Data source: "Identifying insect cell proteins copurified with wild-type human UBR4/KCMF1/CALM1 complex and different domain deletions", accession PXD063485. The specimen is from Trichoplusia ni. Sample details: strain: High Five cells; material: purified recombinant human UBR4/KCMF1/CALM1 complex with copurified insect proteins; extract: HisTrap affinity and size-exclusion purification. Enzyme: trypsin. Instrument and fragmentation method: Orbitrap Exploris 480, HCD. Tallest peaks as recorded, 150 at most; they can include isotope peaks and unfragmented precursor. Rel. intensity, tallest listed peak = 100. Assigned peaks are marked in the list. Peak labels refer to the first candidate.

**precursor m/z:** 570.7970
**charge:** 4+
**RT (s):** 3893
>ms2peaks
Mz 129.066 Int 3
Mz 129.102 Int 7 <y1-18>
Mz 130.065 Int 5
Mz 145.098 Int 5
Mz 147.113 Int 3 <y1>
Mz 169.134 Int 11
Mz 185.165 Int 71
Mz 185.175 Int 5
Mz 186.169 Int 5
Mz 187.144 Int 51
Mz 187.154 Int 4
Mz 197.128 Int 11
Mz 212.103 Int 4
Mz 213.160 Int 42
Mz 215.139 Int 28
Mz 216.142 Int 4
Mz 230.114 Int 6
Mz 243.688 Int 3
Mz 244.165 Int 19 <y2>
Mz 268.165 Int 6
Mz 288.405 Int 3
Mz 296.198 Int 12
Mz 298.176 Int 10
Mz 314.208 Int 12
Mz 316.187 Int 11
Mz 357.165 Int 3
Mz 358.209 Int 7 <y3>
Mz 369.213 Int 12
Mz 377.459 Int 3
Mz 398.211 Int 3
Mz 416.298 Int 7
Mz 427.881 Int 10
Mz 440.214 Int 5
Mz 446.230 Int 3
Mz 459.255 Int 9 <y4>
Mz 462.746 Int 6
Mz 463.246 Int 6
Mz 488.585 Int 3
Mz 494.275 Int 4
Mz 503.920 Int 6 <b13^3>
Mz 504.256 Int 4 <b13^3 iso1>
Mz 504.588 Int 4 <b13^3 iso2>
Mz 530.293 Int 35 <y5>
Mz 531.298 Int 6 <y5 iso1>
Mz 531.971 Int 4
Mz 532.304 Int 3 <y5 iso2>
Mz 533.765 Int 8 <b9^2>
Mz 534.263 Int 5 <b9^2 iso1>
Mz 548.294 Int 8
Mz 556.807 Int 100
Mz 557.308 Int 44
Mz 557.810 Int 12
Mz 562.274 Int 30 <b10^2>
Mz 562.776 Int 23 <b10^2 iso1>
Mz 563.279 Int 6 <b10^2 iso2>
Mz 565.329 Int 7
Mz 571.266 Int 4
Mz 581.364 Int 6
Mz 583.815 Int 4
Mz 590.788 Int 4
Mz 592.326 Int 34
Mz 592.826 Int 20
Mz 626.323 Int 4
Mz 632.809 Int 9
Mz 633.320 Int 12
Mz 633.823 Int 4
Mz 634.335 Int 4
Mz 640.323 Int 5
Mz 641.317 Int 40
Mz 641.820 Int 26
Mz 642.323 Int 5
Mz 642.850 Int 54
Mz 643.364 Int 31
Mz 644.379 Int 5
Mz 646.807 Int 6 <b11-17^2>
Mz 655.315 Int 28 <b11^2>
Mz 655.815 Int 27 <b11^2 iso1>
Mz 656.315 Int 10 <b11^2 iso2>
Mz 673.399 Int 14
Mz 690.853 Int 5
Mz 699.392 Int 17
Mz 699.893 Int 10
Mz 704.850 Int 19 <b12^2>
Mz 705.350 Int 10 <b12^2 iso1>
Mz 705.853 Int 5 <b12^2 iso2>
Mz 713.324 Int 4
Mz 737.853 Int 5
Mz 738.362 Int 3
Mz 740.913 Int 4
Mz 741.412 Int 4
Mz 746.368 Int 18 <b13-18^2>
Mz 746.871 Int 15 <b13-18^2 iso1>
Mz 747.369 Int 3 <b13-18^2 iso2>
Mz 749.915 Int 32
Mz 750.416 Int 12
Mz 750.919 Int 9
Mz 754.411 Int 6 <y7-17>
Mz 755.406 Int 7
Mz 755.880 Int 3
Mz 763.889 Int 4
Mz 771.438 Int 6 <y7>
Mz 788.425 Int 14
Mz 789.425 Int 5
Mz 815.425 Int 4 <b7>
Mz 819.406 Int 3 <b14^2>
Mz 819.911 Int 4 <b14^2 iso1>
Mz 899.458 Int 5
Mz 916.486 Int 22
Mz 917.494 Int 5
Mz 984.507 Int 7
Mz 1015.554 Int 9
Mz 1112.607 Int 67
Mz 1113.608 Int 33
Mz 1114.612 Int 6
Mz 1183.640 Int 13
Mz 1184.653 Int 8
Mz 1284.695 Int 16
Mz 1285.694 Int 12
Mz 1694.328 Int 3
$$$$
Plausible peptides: {"(cam)-LRGTLC(cam)GHNGWVTQIATNPK": "25%", "LRGTLC(cam)GH(cam)NGWVTQIATNPK": "15%"}
Precursor neutral mass: 2279.159 Da